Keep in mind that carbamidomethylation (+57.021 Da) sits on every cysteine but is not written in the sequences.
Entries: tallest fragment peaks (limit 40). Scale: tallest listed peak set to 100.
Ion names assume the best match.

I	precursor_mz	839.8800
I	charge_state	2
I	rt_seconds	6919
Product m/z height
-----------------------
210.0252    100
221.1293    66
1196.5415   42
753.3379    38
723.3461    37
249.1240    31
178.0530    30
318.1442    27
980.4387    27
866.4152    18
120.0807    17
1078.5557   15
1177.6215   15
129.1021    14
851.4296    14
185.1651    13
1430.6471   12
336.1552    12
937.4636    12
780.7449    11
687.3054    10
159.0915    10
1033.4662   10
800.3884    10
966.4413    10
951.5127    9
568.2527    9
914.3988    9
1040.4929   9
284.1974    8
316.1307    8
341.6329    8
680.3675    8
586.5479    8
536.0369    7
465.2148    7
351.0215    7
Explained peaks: 568.2527 y(5); 753.3379 y(7); 866.4152 y(8); 937.4636 y(9); 1196.5415 y(12); 1430.6471 y(14); 249.1240 b(2); 336.1552 b(3); 129.1021 y(1)-H2O; 318.1442 b(3)-H2O; 465.2148 b(4)-H2O; 221.1293 a(2); 120.0807 Imm-F
Candidate peptides:
- TFSFGSDALGQCGFGK: 90%
Chemical formula: C74H107N19O24S; Precursor mass error: -0.2 ppm; Bonds covered: 7 of 15; Protein: HECT domain-containing protein (herc-1, Q9BL11); Protein positions: 263-278; Taxon: Caenorhabditis elegans; Observed mass: 1677.745 Da; Order taken from the database: T1-F2, G5-D7, G10-Q11, C12-K16

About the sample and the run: The sample material stems from Caenorhabditis elegans. The sample: material: whole worms; extract: tryptic digest of worm lysate. The digesting enzyme was trypsin. The data come from Q Exactive.